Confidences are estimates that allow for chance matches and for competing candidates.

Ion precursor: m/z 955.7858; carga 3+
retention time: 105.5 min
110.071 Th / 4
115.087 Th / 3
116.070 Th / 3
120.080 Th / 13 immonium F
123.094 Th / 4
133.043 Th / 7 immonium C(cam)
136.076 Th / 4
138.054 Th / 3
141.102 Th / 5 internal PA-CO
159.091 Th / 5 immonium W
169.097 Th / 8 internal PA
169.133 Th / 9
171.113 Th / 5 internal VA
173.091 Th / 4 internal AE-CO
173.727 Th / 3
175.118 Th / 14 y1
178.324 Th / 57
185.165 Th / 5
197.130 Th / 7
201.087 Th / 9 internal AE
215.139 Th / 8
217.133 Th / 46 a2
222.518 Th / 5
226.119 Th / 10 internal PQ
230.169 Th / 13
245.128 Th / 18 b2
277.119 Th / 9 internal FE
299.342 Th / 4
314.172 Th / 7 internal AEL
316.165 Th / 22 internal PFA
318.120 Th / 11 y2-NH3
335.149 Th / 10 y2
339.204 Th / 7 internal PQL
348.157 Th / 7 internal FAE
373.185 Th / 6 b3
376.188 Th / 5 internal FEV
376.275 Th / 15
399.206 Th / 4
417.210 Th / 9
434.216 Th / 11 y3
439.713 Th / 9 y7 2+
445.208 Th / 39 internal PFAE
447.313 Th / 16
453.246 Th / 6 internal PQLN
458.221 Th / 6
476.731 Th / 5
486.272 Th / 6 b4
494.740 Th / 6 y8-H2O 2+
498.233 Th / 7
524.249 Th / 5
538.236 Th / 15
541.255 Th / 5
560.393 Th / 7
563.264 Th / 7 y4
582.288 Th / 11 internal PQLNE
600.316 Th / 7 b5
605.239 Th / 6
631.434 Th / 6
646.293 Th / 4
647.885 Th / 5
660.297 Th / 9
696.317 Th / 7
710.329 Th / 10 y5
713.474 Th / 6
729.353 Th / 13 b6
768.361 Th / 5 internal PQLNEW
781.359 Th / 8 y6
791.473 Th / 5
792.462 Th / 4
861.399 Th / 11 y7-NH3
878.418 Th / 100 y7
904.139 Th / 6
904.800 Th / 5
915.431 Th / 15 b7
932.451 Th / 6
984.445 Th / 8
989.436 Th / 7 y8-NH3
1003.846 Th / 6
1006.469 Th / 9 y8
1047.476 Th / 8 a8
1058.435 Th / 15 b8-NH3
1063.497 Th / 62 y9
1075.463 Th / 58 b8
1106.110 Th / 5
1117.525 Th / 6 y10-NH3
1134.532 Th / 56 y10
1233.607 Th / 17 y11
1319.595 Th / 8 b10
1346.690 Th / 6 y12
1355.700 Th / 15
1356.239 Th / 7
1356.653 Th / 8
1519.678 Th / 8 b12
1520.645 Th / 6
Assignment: FPQLNEWC[Carbamidomethyl]PFAELVAGQPAFEVC[Carbamidomethyl]R
Posterior probability: 98%
Close rivals: -
Calculated mass: 2864.3414 Da
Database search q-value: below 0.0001
From protein: Condensin-2 complex subunit H2 (NCAPH2, Q6IBW4)
Residues: 528-551
Species: Homo sapiens
Observed mass: 2864.336 Da

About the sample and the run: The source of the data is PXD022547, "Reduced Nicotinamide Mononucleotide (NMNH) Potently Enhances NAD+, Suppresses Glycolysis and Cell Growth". Species sampled: Homo sapiens. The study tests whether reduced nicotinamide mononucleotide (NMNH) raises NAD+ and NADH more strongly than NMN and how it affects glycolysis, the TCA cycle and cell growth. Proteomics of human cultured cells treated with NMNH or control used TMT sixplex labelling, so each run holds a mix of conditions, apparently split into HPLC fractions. Sample conditions: material: cultured cells. The digest was prepared with trypsin. Instrument: Orbitrap Fusion Lumos; fragmentation: HCD.